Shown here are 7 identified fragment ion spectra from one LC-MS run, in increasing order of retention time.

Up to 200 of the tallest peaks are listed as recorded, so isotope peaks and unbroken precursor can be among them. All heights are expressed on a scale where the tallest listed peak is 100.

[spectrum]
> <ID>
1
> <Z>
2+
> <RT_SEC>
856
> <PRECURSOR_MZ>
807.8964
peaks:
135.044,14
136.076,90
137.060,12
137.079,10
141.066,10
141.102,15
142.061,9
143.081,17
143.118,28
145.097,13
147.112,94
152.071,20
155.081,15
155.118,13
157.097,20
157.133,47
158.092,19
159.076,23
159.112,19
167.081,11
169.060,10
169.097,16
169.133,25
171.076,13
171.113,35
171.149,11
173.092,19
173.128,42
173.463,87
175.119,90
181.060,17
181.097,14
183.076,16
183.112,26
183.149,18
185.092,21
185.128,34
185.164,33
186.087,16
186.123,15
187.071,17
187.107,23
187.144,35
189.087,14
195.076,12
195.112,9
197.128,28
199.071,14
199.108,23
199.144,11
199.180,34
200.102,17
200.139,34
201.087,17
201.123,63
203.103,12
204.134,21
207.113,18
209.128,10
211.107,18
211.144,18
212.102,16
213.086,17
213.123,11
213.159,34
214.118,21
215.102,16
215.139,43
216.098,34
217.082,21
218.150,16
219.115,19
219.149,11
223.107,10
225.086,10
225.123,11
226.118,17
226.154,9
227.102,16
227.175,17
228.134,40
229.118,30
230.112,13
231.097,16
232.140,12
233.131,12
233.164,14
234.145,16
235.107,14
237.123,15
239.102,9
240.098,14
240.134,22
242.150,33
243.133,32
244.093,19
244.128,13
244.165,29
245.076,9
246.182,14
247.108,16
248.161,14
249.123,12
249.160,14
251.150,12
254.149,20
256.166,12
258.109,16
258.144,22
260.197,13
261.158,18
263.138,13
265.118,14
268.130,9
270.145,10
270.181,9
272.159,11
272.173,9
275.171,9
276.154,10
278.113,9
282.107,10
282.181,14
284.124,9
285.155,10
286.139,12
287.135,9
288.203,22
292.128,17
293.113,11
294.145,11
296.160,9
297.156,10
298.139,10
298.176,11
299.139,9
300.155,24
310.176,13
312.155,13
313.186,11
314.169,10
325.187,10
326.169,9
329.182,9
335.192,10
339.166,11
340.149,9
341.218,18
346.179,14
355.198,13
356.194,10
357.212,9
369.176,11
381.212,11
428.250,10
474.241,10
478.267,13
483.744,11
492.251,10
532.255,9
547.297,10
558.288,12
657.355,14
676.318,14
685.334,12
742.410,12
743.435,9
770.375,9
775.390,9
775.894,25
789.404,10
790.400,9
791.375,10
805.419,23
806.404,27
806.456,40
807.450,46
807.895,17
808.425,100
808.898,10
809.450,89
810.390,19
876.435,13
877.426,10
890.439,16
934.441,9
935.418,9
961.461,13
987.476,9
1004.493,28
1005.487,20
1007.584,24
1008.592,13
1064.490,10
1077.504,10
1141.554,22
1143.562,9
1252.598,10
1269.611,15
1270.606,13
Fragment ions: 158.092 y1-NH3; 175.119 y1; 183.112 b2-CH4SO; 219.115 a2; 247.108 b2; 282.181 b3-CH4SO; 346.179 b3; 474.241 b4; 547.297 b5-CH4SO; 676.318 y6; 775.894 precursor-CH4SO^2; 807.895 precursor^2; 1004.493 y9; 1005.487 y9 M+1; 1141.554 b10; 1269.611 y11; 1270.606 y11 M+1
Proposed peptides:
1. M[Oxidation]VVQHNLTAMNANR, 0.90
Calculated mass: 1613.7766 Da
Mass error: +1.0 ppm

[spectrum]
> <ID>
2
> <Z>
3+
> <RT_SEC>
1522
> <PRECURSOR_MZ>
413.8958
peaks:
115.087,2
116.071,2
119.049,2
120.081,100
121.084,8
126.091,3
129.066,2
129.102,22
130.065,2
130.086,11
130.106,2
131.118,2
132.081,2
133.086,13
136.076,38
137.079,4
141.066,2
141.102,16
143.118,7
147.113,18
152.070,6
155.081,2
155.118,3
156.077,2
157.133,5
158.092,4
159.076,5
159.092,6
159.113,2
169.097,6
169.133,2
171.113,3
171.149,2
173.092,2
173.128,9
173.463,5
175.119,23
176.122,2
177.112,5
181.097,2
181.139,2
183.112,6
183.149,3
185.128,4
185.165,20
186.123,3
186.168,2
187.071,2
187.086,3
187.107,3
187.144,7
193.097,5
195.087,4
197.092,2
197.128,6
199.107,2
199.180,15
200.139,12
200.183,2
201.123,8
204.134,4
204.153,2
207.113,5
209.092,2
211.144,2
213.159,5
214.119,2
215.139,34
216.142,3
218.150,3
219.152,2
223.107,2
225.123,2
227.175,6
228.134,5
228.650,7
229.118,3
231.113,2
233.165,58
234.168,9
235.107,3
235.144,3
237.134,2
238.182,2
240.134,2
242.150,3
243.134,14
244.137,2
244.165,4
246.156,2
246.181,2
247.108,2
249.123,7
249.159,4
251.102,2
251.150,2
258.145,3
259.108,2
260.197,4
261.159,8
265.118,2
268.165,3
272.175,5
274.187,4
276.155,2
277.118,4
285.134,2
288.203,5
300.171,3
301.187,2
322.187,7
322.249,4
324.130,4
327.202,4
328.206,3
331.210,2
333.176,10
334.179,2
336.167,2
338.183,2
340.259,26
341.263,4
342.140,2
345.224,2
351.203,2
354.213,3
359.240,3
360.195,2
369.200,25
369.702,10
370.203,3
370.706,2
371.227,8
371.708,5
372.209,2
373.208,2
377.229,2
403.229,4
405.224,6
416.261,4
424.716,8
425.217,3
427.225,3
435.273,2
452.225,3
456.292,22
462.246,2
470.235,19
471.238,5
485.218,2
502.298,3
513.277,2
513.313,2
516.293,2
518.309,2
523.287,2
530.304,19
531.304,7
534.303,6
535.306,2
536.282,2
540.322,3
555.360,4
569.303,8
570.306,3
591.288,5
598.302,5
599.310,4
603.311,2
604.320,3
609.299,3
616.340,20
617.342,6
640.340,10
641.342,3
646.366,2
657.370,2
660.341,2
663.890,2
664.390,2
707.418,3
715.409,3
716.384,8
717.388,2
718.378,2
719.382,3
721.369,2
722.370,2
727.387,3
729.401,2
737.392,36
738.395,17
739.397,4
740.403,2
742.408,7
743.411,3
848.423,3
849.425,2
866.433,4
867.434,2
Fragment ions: 120.081 immonium F; 121.084 immonium F M+1; 129.102 y1-H2O; 130.086 y1-NH3; 130.106 y1-H2O M+1; 147.113 y1; 233.165 a2; 234.168 a2 M+1; 258.145 y2-H2O; 261.159 b2; 268.165 internal PAV; 276.155 y2; 324.130 internal HGE; 333.176 y3; 334.179 y3 M+1; 360.195 y7-H2O^2; 369.200 y7^2; 369.702 y7^2 M+1; 370.203 y7^2 M+2; 370.706 y7^2 M+3; 405.224 internal PAVH; 424.716 y8-H2O^2; 425.217 y8-H2O^2 M+1; 452.225 y4-H2O; 462.246 internal PAVHG; 470.235 y4; 471.238 y4 M+1; 569.303 y5; 570.306 y5 M+1; 591.288 internal PAVHGE; 640.340 y6; 641.342 y6 M+1; 719.382 y7-H2O; 737.392 y7; 738.395 y7 M+1; 739.397 y7 M+2; 740.403 y7 M+3; 848.423 y8-H2O; 849.425 y8-H2O M+1; 866.433 y8; 867.434 y8 M+1
Proposed peptides:
1. FIIEPAVHGEK, 0.99
Calculated mass: 1238.6659 Da
Mass error: -0.3 ppm

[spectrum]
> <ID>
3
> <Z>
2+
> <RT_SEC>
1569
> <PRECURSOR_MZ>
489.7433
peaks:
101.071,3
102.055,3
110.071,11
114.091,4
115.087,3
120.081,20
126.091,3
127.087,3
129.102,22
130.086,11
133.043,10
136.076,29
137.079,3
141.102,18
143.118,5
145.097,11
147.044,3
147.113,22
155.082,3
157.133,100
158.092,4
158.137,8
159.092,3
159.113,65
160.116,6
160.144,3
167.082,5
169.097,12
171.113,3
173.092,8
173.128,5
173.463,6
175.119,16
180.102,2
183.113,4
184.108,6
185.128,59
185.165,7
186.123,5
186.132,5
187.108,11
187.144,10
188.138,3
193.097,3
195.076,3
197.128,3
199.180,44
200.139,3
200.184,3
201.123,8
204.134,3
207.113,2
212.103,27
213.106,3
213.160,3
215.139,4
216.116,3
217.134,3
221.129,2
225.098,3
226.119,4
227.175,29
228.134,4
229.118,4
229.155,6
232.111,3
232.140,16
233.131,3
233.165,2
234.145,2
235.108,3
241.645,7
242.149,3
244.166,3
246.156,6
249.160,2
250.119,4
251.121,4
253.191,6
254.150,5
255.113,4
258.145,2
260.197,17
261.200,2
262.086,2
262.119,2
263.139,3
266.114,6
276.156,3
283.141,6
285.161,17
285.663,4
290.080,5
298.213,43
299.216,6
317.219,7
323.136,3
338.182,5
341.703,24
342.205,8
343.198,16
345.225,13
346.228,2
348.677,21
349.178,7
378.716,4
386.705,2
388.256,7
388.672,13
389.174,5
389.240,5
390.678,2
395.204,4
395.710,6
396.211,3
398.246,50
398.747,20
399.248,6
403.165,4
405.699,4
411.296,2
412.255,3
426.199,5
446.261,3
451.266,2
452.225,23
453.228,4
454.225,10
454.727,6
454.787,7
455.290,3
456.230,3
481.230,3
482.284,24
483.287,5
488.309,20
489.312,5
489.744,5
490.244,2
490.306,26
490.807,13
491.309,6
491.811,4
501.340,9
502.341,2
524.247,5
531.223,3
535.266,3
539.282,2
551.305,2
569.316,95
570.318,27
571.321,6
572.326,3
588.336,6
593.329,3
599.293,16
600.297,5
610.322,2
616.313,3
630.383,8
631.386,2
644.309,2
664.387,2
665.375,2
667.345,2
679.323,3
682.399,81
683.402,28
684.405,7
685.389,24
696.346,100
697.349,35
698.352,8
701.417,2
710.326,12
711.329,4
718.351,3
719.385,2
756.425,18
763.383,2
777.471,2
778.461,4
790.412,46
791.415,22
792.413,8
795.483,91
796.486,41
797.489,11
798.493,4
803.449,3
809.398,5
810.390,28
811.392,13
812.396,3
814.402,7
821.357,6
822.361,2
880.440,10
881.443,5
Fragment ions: 120.081 immonium F; 136.076 immonium Y; 137.079 immonium Y M+1; 141.102 a2; 158.092 y1-NH3; 169.097 b2; 175.119 y1; 232.140 y2; 266.114 b3-NH3; 283.141 b3; 348.677 y6^2; 349.178 y6^2 M+1; 395.204 y3; 405.699 y7^2; 452.225 y4; 453.228 y4 M+1; 454.225 y8^2; 454.727 y8^2 M+1; 481.230 precursor-NH3^2; 489.744 precursor^2; 490.244 precursor^2 M+1; 599.293 y5; 600.297 y5 M+1; 679.323 y6-NH3; 696.346 y6; 697.349 y6 M+1; 698.352 y6 M+2; 810.390 y7; 811.392 y7 M+1; 812.396 y7 M+2
Proposed peptides:
1. APNPFGYGR, 0.99
Calculated mass: 977.4719 Da
Mass error: +0.1 ppm
Likely interfering peptide: SVC[Carbamidomethyl]ELAGIK/2 at m/z 488.76, with 147.113 y1; 187.108 b2; 260.197 y2; 317.219 y3; 388.256 y4; 501.340 y5; 630.383 y6; 790.412 y7

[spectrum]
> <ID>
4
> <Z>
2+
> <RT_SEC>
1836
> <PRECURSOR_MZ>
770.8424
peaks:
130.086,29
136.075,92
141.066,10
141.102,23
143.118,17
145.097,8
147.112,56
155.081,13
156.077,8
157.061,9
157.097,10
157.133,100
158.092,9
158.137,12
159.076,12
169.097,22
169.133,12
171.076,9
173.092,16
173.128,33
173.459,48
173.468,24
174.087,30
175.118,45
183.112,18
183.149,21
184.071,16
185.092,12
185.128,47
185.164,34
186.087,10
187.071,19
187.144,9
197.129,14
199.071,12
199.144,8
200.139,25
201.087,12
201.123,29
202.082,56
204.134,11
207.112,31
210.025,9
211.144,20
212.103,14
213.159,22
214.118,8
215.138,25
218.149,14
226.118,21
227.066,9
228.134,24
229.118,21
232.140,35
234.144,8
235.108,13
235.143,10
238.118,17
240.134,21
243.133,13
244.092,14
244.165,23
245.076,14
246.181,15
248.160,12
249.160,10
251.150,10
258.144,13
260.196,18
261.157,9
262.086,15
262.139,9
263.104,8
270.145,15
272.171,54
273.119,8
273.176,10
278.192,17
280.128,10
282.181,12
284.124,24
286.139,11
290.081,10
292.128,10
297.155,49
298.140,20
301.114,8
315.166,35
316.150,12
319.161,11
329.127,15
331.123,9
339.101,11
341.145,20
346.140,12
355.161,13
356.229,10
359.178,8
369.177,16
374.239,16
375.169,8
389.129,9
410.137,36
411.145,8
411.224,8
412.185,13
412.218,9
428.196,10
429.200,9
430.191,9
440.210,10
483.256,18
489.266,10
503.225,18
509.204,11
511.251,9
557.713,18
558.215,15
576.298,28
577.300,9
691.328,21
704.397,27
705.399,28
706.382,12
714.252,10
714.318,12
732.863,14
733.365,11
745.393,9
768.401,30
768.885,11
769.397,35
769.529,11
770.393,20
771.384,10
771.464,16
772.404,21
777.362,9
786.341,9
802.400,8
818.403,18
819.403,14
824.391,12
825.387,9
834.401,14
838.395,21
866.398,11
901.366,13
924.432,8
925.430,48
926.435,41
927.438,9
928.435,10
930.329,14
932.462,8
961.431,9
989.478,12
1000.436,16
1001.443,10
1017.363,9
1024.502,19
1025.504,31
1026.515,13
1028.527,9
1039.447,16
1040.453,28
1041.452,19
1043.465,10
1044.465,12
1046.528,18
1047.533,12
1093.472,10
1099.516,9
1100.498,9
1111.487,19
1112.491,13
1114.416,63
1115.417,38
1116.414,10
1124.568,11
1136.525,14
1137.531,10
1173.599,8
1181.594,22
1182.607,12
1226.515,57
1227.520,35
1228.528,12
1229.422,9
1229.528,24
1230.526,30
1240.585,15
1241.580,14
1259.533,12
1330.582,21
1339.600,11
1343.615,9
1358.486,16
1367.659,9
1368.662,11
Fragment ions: 130.086 y1-NH3; 147.112 y1; 174.087 a2; 184.071 b2-H2O; 202.082 b2; 246.181 y2; 297.155 b3-H2O; 298.140 b3-NH3; 315.166 b3; 316.150 internal SID; 331.123 internal SDQ; 356.229 y3-H2O; 374.239 y3; 389.129 internal DADS; 412.185 b4-H2O; 430.191 b4; 489.266 y4; 576.298 y5; 577.300 y5 M+1; 691.328 y6; 838.395 y7; 925.430 y8; 926.435 y8 M+1; 927.438 y8 M+2; 1040.453 y9; 1041.452 y9 M+1; 1093.472 y10-H2O; 1111.487 y10; 1112.491 y10 M+1; 1226.515 y11; 1227.520 y11 M+1; 1228.528 y11 M+2; 1339.600 y12
Proposed peptides:
1. NSIDADSFDSDQVK, 0.99
Calculated mass: 1539.6689 Da
Mass error: +0.9 ppm

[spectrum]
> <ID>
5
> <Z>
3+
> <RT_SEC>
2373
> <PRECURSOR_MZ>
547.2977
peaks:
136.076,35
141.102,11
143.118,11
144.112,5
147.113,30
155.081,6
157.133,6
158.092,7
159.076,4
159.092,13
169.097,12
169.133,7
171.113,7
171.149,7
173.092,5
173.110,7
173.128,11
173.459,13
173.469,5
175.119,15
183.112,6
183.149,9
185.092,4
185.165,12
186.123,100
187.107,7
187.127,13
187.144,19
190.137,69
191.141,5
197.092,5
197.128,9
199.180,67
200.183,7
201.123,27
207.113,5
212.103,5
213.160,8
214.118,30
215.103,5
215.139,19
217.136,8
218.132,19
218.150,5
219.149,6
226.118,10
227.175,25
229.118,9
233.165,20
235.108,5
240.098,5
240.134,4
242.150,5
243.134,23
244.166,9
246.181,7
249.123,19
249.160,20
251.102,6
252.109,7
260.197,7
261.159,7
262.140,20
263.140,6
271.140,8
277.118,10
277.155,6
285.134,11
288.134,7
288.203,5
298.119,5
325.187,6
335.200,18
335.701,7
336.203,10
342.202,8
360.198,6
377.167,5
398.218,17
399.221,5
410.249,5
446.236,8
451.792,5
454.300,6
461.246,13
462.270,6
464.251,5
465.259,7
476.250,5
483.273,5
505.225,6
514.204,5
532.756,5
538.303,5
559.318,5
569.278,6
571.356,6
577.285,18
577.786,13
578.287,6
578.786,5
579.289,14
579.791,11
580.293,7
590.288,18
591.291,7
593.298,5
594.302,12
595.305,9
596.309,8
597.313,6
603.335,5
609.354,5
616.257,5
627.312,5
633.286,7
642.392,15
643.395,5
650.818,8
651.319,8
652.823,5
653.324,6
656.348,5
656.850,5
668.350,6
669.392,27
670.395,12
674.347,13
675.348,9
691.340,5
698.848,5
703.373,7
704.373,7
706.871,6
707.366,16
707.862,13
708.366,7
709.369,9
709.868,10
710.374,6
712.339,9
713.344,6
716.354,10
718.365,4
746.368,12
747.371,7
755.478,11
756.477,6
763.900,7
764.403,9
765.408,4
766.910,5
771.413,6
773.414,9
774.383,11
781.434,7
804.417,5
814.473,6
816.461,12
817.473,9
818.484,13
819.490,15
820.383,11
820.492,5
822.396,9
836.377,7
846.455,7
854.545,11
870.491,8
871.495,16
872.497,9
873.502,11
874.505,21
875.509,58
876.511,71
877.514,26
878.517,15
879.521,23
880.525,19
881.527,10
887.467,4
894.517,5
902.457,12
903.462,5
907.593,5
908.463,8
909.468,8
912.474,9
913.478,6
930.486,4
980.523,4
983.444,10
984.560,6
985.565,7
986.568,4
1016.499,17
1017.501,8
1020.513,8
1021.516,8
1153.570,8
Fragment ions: 147.113 y1; 199.180 a2; 200.183 a2 M+1; 227.175 b2; 262.140 y2; 263.140 y2 M+1; 271.140 internal NGV; 377.167 y3; 398.218 internal LFH; 399.221 internal LFH M+1; 505.225 y4; 577.285 y10^2; 577.786 y10^2 M+1; 578.287 y10^2 M+2; 578.786 y10^2 M+3; 616.257 y5-NH3; 633.286 y5; 650.818 y11^2; 651.319 y11^2 M+1; 698.848 y12-NH3^2; 707.366 y12^2; 707.862 y12^2 M+1; 708.366 y12^2 M+2; 746.368 y6; 747.371 y6 M+1; 763.900 y13^2; 764.403 y13^2 M+1; 876.511 b8-H2O; 877.514 b8-H2O M+1; 878.517 b8-H2O M+2; 894.517 b8; 902.457 y8; 903.462 y8 M+1; 1016.499 y9; 1017.501 y9 M+1; 1153.570 y10
Proposed peptides:
1. IILFHNGVIQQDDK, 0.99
Calculated mass: 1638.8730 Da
Mass error: -1.0 ppm

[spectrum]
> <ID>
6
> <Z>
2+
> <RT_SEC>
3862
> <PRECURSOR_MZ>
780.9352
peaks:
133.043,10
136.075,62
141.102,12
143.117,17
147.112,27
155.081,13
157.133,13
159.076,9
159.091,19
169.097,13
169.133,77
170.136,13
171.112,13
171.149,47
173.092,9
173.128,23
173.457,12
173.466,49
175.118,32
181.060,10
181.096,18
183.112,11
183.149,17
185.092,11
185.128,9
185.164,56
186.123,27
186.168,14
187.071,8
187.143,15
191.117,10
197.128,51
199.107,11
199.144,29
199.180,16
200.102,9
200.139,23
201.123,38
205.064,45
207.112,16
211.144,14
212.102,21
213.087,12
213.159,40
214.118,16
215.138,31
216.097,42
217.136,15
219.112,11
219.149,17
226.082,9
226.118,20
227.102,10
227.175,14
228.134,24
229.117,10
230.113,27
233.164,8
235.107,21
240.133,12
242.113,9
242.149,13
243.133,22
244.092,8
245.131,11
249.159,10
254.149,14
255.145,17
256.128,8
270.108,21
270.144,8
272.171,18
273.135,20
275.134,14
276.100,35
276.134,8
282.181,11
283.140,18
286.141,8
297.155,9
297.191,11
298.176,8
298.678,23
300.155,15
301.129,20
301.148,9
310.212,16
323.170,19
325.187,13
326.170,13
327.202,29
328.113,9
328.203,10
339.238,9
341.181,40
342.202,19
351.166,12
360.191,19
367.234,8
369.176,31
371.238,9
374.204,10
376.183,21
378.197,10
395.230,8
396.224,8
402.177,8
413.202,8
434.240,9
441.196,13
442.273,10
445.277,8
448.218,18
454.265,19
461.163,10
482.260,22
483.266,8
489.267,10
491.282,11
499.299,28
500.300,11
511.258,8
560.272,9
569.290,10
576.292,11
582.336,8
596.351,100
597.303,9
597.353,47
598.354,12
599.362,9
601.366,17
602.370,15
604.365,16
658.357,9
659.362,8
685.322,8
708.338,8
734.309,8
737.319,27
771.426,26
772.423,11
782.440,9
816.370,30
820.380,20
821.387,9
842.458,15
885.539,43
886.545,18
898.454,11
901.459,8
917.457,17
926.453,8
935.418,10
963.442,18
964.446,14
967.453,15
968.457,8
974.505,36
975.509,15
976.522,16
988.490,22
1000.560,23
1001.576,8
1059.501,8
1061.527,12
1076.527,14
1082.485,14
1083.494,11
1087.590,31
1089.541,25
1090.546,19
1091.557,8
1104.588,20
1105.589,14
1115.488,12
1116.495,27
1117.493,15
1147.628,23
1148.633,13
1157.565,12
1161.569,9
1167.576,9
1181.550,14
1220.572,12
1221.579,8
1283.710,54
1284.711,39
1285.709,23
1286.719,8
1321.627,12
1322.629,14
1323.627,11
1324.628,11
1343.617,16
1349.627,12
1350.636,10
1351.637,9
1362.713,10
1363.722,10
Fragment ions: 147.112 y1; 171.149 a2; 199.144 b2; 378.197 y4; 396.224 b4-H2O; 491.282 y5; 604.365 y6; 885.539 y9; 886.545 y9 M+1; 1000.560 y10; 1147.628 y11; 1148.633 y11 M+1; 1362.713 y13; 1363.722 y13 M+1
Proposed peptides:
1. VVSQFDPAIILSGSK, 0.90
Calculated mass: 1559.8559 Da
Mass error: -0.0 ppm

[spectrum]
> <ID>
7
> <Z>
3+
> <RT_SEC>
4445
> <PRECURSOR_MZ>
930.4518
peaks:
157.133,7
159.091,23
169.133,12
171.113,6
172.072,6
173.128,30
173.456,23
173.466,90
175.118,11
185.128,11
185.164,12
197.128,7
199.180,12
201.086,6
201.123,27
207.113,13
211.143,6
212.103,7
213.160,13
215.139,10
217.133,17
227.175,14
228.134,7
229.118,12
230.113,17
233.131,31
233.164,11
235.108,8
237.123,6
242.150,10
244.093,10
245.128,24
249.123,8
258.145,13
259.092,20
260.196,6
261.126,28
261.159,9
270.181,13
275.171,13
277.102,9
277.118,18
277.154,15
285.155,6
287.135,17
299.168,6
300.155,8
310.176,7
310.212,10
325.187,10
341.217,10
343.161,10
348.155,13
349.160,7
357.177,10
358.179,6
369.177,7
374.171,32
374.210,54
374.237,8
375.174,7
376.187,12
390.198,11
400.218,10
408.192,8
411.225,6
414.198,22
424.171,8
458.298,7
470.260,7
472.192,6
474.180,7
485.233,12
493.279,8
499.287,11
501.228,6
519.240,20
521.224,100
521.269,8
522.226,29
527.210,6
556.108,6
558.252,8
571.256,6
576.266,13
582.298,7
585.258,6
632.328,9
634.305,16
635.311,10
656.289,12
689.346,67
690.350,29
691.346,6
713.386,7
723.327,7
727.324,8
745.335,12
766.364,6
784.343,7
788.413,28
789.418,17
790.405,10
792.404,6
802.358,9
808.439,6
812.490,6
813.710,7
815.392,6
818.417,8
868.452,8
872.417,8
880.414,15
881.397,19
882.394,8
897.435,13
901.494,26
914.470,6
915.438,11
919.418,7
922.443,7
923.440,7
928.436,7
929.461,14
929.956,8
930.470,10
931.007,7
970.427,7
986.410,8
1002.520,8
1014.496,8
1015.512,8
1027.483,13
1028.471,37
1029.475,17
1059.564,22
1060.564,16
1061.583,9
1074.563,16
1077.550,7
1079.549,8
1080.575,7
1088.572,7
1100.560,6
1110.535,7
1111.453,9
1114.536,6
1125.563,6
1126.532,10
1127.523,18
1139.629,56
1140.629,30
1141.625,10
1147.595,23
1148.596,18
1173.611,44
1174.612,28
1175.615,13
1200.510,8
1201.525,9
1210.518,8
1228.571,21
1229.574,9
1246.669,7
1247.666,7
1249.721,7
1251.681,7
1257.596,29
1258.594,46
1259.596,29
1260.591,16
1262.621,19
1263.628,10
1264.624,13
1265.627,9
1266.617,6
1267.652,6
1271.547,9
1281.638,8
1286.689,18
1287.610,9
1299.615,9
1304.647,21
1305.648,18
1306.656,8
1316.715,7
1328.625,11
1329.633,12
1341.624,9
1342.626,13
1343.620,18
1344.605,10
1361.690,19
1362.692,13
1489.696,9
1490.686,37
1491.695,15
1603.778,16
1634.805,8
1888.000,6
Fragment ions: 159.091 immonium W; 173.128 a2; 201.123 b2; 242.150 internal AGI; 258.145 y2-NH3; 270.181 internal GIV; 275.171 y2; 300.155 internal GIE; 341.217 internal AGIV; 390.198 y3; 472.192 internal NGNW; 501.228 y4-H2O; 519.240 y4; 632.328 y5; 656.289 b7-H2O; 689.346 y6; 690.350 y6 M+1; 727.324 b8-H2O; 745.335 b8; 784.343 b9-H2O; 788.413 y7; 789.418 y7 M+1; 802.358 b9; 897.435 b10-H2O; 901.494 y8; 915.438 b10; 1059.564 y10; 1060.564 y10 M+1; 1110.535 b12-H2O; 1173.611 y11; 1174.612 y11 M+1; 1175.615 y11 M+2; 1299.615 b14; 1304.647 y12; 1305.648 y12 M+1; 1306.656 y12 M+2
Proposed peptides:
1. TVTDGEAAGIVNGNWMNGTLVGIEDQK, 0.99
Calculated mass: 2788.3338 Da
Mass error: -0.1 ppm

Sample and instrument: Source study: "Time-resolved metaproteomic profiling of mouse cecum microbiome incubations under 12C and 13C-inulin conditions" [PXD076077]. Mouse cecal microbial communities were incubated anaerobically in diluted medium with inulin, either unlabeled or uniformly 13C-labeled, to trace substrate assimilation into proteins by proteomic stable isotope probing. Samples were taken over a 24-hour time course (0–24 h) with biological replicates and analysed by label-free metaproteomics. The protease here was trypsin. The instrument was Orbitrap Fusion, and the fragmentation method was HCD.